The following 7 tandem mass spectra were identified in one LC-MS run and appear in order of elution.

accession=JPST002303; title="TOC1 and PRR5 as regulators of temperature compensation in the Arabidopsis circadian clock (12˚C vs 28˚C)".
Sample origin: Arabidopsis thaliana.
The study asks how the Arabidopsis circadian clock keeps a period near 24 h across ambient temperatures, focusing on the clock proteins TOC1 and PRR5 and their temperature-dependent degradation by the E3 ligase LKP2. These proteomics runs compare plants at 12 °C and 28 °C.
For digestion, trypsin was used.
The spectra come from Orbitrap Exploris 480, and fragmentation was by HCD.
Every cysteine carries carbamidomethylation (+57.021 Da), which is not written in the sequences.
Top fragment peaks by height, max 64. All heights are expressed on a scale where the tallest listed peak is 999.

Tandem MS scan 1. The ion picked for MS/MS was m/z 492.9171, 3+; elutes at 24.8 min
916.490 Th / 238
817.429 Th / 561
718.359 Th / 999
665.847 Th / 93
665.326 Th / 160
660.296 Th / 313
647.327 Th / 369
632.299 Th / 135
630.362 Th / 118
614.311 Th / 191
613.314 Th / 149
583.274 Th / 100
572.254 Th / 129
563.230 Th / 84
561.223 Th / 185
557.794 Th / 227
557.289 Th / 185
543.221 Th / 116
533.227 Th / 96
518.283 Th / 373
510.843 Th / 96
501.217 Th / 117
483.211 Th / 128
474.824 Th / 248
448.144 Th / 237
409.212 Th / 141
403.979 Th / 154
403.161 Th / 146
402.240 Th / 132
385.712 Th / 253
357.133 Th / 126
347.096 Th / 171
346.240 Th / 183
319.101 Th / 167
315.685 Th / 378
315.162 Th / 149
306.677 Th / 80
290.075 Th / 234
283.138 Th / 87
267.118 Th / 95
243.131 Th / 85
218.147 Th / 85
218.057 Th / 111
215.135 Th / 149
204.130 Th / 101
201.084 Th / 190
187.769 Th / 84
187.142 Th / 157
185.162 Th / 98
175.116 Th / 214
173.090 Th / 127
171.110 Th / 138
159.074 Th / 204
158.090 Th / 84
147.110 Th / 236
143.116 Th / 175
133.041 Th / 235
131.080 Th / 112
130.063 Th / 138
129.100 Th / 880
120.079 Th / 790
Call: TGCEIVVAEGDKAK
How sure: 99%
Share of listed intensity explained: 49% | Bond coverage: 11 of 13 | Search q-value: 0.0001
What each peak is: 129.100 (y1-H2O), 131.080 (a2), 133.041 (imm(C(cam))), 147.110 (y1), 159.074 (b2), 218.147 (y2), 315.162 (y6-H2O^2), 319.101 (b3), 346.240 (y3), 347.096 (GCE internal), 403.161 (CEI internal), 448.144 (b4), 518.283 (y5), 533.227 (a5), 543.221 (b5-H2O), 561.223 (b5), 632.299 (a6), 647.327 (y6), 660.296 (b6), 718.359 (y7), 817.429 (y8), 916.490 (y9)

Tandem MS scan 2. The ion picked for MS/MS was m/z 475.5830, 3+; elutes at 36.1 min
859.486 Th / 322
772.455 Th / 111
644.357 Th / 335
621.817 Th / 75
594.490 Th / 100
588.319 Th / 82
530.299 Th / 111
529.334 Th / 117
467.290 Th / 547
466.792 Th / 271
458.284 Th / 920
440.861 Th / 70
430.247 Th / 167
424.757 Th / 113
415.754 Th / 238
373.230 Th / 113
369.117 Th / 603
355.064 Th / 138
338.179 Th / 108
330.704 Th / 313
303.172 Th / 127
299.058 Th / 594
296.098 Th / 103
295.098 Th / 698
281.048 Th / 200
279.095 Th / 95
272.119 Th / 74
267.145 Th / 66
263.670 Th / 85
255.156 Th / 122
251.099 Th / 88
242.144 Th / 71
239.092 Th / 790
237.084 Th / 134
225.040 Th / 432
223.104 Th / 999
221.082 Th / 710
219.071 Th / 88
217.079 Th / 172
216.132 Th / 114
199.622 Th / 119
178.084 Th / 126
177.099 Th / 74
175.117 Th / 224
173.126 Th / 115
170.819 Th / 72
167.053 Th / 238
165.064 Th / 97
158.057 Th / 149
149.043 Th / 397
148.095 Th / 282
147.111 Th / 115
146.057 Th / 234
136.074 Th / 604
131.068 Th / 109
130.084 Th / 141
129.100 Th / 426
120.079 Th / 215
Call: SYDTVSKDIIQR
How sure: 90%
Share of listed intensity explained: 22% | Bond coverage: 8 of 11 | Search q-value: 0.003
What each peak is: 136.074 (imm(Y)), 175.117 (y1), 223.104 (a2), 251.099 (b2), 303.172 (y2), 430.247 (y7^2), 529.334 (y4), 530.299 (y9^2), 644.357 (y5), 772.455 (y6), 859.486 (y7)

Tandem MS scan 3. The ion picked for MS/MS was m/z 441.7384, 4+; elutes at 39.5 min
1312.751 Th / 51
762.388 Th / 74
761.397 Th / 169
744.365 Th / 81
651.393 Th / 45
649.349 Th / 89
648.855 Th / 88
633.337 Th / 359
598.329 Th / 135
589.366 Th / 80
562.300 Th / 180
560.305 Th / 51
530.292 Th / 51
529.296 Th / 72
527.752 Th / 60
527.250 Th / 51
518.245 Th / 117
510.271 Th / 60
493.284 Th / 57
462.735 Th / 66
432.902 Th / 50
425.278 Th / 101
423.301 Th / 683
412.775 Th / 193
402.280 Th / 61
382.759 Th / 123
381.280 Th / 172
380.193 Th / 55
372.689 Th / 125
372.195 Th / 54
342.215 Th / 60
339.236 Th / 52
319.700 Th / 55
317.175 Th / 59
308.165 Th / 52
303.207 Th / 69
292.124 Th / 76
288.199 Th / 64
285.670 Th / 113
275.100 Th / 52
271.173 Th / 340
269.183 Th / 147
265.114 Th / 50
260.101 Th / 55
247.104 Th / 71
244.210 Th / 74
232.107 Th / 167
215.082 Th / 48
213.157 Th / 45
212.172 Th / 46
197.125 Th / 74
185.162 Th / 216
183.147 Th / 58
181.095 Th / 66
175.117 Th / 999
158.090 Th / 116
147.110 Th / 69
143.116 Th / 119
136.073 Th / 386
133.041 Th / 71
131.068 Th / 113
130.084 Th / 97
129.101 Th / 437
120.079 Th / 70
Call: CVKPLLEYQACVKR
How sure: 90%
Share of listed intensity explained: 42% | Bond coverage: 10 of 13 | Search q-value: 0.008
What each peak is: 133.041 (a1), 136.073 (imm(Y)), 158.090 (y1-NH3), 175.117 (y1), 232.107 (a2), 260.101 (b2), 303.207 (y2), 317.175 (y5^2), 339.236 (KPL internal), 372.689 (y6-NH3^2), 402.280 (y3), 462.735 (y7^2), 518.245 (y8-H2O^2), 527.250 (y8^2), 527.752 (y8^2+i), 562.300 (y4), 598.329 (b5), 633.337 (y5), 744.365 (y6-NH3), 761.397 (y6)

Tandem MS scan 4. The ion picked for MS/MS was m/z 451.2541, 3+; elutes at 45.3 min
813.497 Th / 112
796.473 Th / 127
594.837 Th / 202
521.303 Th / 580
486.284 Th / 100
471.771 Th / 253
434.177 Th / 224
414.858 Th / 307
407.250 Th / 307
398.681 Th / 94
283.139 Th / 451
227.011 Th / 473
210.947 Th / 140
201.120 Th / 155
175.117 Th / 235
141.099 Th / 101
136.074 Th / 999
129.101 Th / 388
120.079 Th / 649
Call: YFVEAGAIAVRR
How sure: 90%
Share of listed intensity explained: 66% | Bond coverage: 5 of 11 | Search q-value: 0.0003
What each peak is: 120.079 (imm(F)), 136.074 (imm(Y)), 175.117 (y1), 283.139 (a2), 407.250 (y8^2), 471.771 (y9^2), 521.303 (y10^2), 594.837 (y11^2), 796.473 (y8-NH3), 813.497 (y8)

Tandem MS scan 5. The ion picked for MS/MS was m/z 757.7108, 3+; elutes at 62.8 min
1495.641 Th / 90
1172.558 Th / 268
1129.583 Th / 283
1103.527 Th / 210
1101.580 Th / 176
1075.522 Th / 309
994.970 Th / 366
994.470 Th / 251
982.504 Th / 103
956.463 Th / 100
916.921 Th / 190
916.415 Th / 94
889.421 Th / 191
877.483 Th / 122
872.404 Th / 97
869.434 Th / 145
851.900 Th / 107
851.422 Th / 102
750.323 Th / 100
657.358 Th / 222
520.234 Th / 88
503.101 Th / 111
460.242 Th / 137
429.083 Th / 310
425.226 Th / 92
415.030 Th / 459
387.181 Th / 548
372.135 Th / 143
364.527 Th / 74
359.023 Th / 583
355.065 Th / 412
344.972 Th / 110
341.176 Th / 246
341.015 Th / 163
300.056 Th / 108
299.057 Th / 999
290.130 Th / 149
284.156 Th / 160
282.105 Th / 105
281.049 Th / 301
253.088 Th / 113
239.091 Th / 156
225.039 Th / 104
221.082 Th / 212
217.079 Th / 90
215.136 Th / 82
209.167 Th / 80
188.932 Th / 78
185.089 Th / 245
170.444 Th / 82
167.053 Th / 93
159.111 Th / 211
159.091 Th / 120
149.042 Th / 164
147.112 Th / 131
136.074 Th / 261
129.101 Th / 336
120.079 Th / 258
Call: (ac)-AAVGVEARPPVTAMEETCNVK
How sure: 90%
Share of listed intensity explained: 20% | Bond coverage: 8 of 20 | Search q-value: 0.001
What each peak is: 129.101 (y1-H2O), 147.112 (y1), 185.089 (b2), 284.156 (b3), 341.176 (b4), 750.323 (y6), 851.900 (y15^2), 916.415 (y16^2), 916.921 (y16^2+i), 956.463 (b18^2), 994.470 (y18^2), 994.970 (y18^2+i)

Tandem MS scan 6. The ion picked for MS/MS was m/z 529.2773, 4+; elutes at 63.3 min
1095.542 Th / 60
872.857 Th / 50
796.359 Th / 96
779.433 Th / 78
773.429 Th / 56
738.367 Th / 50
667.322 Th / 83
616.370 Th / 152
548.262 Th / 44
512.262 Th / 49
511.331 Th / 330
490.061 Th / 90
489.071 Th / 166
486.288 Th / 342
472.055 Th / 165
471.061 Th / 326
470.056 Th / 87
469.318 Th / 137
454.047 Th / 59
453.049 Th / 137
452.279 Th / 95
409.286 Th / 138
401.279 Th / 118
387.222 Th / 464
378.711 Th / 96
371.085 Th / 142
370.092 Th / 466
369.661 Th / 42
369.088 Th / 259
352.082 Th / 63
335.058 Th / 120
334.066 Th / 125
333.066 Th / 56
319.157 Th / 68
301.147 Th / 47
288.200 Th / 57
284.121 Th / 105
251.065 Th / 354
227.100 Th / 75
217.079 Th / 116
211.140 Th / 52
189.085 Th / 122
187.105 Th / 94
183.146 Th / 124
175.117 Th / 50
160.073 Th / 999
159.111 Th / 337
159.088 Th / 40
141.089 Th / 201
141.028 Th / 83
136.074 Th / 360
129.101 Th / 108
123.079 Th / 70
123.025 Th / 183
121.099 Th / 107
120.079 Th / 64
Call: GSHTELLKDPEGAYSQLIR
How sure: 90%
Share of listed intensity explained: 14% | Bond coverage: 6 of 18 | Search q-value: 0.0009
What each peak is: 136.074 (imm(Y)), 175.117 (y1), 288.200 (y2), 401.279 (y3), 511.331 (y4-H2O), 616.370 (y5), 738.367 (b7), 779.433 (y6)

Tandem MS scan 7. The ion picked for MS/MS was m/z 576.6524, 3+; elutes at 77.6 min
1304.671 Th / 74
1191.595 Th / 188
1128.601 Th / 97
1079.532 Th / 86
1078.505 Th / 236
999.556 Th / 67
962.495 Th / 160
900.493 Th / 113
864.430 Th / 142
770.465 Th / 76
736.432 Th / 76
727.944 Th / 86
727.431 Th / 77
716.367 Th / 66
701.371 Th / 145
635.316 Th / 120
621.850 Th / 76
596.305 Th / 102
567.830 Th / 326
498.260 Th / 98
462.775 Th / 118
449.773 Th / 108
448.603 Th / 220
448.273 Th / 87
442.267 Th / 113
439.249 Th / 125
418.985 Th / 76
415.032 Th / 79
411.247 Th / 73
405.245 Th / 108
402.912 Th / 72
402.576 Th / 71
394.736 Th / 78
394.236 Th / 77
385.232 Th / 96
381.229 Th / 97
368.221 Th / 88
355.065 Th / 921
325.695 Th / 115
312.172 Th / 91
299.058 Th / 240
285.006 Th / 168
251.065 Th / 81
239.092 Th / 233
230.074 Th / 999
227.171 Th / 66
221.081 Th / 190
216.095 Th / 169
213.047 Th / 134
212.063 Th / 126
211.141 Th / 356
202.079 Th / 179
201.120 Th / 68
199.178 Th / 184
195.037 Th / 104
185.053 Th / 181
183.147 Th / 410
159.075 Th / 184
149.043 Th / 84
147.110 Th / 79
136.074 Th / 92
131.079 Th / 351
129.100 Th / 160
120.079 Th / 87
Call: SAGASILEVALKFEHR
How sure: 90%
Share of listed intensity explained: 11% | Bond coverage: 6 of 15 | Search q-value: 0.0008
What each peak is: 120.079 (imm(F)), 131.079 (a2), 159.075 (b2), 216.095 (b3), 312.172 (y2), 900.493 (y7), 999.556 (y8), 1128.601 (y9)